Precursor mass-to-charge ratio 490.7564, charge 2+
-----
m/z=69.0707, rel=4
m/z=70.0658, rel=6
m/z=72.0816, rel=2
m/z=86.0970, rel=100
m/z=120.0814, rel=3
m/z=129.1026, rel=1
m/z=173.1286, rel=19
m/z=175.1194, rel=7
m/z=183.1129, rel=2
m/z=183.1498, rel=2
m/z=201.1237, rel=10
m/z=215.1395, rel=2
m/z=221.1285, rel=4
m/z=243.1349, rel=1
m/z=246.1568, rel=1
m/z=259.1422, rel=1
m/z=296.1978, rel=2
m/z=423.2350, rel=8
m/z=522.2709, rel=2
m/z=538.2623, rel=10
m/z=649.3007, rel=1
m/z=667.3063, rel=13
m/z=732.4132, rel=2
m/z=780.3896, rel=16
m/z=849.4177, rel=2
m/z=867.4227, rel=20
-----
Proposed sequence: ISLEDFTR, 99%
Modified residues: none
Chemical formula: C43H69N11O15
Calculated monoisotopic mass: 979.4975 Da
Cleavages seen: 6 of 7
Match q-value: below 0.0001
Order not fixed by the main ion series: F6-T7
Ions assigned: 86.0970 is L/I immonium, 120.0814 is F immonium, 173.1286 is a2+, 175.1194 is y1+, 183.1129 is b2-H2O+, 201.1237 is b2+, 215.1395 is internal LE-CO, 243.1349 is internal LE, 259.1422 is y2-NH3+, 296.1978 is b3-H2O+, 423.2350 is y3+, 538.2623 is y4+, 649.3007 is y5-H2O+, 667.3063 is y5+, 780.3896 is y6+, 849.4177 is y7-H2O+, 867.4227 is y7+

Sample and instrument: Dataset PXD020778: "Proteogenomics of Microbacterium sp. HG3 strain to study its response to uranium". The analysed material came from Microbacterium sp. Experimental condition: strain: HG3. The digestion used trypsin. Spectra were acquired on Q Exactive HF.